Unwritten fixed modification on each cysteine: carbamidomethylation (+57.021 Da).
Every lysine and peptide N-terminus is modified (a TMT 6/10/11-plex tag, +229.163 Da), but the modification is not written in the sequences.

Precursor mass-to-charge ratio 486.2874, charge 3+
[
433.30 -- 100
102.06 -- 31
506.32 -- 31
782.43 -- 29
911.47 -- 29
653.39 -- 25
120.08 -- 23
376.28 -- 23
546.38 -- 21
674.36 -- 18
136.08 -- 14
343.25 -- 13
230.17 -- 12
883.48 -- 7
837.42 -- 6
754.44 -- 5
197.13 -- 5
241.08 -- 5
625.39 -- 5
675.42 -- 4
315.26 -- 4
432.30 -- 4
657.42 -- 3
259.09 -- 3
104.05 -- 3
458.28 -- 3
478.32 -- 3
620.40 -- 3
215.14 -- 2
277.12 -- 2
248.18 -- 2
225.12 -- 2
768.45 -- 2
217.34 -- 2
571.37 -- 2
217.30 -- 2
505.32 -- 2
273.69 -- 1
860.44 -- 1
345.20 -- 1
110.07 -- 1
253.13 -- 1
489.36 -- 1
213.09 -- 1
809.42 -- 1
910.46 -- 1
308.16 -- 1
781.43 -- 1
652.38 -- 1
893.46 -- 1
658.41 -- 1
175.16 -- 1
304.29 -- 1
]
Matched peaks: y1 (376.28) | y2 (433.30) | y3 (546.38) | y3++ (273.69) | y4 (675.42) | b1 (343.25) | b2 (506.32) | b3 (653.39) | b4 (782.43) | b5 (911.47) | y4-H2O (657.42) | b5-H2O (893.46) | a1 (315.26) | a2 (478.32) | a3 (625.39) | a4 (754.44) | a5 (883.48) | internal EE-H2O (241.08) | internal EE (259.09) | internal FE (277.12) | imm(E) (102.06) | imm(F) (120.08) | imm(Y) (136.08) | intact tag (230.17)
Possible identities:
1. LYFEELGK | confident, 99%
Modifications: only the fixed ones
Calculated mass: 1455.8379 Da
Precursor error: +1.7 ppm
Explained intensity: 85%
Source protein: Polypeptide N-acetylgalactosaminyltransferase (Galnt2, D3ZFD2)
Protein positions: 393-400
Organism: Rattus norvegicus
Residues the ladder does not order: none

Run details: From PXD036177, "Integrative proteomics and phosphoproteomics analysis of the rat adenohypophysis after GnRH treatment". Organism of origin: Rattus norvegicus. Experimental condition: material: adenohypophysis; multiplexed conditions: negative control and GnRH (gonadorelin) treated. Cleaved with trypsin. Instrument = Q Exactive HF; fragmentation = HCD.